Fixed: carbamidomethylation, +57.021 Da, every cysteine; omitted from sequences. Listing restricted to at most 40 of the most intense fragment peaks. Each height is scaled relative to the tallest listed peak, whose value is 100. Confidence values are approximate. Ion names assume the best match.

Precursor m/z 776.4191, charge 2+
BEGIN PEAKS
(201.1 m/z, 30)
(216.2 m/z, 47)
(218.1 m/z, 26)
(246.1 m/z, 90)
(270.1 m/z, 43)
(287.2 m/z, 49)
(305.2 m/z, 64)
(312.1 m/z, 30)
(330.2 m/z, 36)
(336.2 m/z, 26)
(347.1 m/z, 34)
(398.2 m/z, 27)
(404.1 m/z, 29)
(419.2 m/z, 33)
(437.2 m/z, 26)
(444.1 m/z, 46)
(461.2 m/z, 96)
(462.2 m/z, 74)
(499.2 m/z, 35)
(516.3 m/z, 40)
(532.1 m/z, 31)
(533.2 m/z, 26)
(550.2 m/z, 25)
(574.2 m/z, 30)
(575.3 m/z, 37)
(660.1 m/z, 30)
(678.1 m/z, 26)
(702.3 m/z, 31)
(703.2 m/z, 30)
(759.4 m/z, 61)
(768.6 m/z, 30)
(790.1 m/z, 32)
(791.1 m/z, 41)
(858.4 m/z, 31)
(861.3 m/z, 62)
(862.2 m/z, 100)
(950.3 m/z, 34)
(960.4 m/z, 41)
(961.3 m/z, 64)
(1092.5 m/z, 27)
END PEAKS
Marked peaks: y9^2 532.1, b6 660.1, b2-NH3 287.2
Suggested sequence: FREGLGEQFVLTR, probable, 90%
Mods: none
Intensity explained: 7%
Cleavages seen: 2 of 12
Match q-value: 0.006
From protein: Transcriptional regulator MraZ (mraZ, P55343)
Order not fixed by the main ion series: F1-G4, L5-G6, E7-R13

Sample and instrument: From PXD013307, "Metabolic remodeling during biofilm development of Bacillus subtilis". Species: Bacillus subtilis subsp. subtilis NCIB 3610 = ATCC 6051 = DSM 10. The enzyme used for digestion was trypsin. Peptides were fragmented with HCD. Low-resolution MS/MS; allow 0.5 m/z on fragment masses.